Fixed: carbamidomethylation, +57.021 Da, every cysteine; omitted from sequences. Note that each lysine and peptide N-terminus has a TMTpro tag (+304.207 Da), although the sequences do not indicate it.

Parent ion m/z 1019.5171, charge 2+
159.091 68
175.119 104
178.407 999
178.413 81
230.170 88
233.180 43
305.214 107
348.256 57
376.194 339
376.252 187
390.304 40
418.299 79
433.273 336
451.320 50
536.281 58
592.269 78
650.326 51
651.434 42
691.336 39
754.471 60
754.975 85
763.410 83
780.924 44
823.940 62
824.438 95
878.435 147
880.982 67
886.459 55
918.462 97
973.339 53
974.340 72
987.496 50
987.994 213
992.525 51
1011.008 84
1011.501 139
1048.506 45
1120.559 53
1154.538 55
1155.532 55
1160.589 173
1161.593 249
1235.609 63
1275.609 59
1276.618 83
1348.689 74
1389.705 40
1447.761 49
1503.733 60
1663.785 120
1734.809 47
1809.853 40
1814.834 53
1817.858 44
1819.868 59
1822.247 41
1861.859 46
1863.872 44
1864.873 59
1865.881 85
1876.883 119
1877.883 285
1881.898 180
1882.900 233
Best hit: ACNLDLENLVTDSNR
Confidence in the match: 99%
Modifications: only the fixed ones | Molecular formula: C77[13C]7H141N23[15N]2O31S | Monoisotopic mass: 2037.0122 Da | Precursor mass error: +3.7 ppm | Explained intensity: 26% | Cleavages seen: 10 of 14 | Protein: Coatomer subunit gamma-1 (COPG1, Q9Y678) | Residues: 324-338 | Taxon: Homo sapiens | Measured neutral mass: 2037.020 Da | Specificity: one end was not made by the enzyme | Order not shown by the fragments: L6-E7, N8-L9, T11-D12, S13-N14
Marked peaks: y1 at 175.119 | cleaved tag at 305.214 | a1 at 348.256 | y3 at 376.194 | b1 at 376.252 | b2 at 536.281 | y5 at 592.269 | b3 at 650.326 | y6 at 691.336 | b4 at 763.410 | b5 at 878.435 | y8 at 918.462 | precursor-NH3(2+) at 1011.008 | b7 at 1120.559 | y10 at 1160.589 | y11 at 1275.609 | y11 isotope at 1276.618

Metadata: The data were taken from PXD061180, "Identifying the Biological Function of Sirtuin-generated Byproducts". The biological material was derived from Homo sapiens. Sample conditions: strain: HCT116; material: cell lysate; extract: soluble fraction after 48-58 °C heat gradient; multiplexed treatments: water control, O-acetyl-ADP-ribose, ADP-ribose, nicotinamide, NAD, AMP (1 mM each). Protease used: trypsin. MS2 spectra: HCD, acquired on Orbitrap Fusion Lumos.